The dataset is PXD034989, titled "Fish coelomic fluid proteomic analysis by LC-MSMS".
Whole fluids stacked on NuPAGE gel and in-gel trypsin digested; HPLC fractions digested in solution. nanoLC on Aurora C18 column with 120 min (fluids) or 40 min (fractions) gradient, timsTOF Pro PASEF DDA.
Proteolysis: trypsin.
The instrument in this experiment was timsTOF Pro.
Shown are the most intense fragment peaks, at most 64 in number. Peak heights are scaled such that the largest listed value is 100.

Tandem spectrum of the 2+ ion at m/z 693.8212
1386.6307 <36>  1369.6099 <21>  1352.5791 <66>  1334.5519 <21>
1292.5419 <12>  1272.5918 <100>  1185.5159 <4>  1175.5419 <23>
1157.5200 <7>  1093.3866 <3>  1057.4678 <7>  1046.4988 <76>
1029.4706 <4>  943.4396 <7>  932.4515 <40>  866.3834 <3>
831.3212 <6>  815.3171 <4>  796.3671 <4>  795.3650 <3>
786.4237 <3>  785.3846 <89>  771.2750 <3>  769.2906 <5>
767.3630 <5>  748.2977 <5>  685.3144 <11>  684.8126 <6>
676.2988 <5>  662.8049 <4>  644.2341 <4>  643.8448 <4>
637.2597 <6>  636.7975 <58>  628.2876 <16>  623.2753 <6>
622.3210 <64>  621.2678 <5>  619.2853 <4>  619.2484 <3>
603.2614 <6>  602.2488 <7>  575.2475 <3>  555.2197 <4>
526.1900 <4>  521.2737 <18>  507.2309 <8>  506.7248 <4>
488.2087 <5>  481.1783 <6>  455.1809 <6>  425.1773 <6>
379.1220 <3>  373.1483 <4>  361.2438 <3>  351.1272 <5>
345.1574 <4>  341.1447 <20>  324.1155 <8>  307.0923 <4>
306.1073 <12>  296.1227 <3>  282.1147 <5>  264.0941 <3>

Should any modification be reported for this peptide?
Yes. Reportable: carbamidomethylation on C8.

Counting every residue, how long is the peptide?
It has 11 residues.

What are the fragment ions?
m/z 361.2438: y3+
m/z 521.2737: y4+
m/z 622.3210: y5+
m/z 785.3846: y6+
m/z 932.4515: y7+
m/z 1046.4988: y8+
m/z 1175.5419: y9+
m/z 1272.5918: y10+
m/z 636.7975: y10++
m/z 341.1447: b3+
m/z 602.2488: b5+
m/z 1029.4706: y8-NH3+
m/z 1157.5200: y9-H2O+
m/z 628.2876: y10-NH3++
m/z 324.1155: b3-NH3+
m/z 748.2977: b6-NH3+
m/z 684.8126: precursor-H2O++
m/z 1386.6307: precursor+

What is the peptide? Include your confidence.
NPENFYTC[Carbamidomethyl]TLK (confidence 99%)

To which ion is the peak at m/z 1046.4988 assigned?
The peak at m/z 1046.4988 is y8+: the last 8 residues (NFYTCTLK), charge 1+.

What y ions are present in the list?
y3, y4, y5, y6, y7, y8, y9 and y10.

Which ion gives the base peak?
Assignment for m/z 1272.5918: y10+, i.e. the last 10 residues (PENFYTCTLK), charge 1+.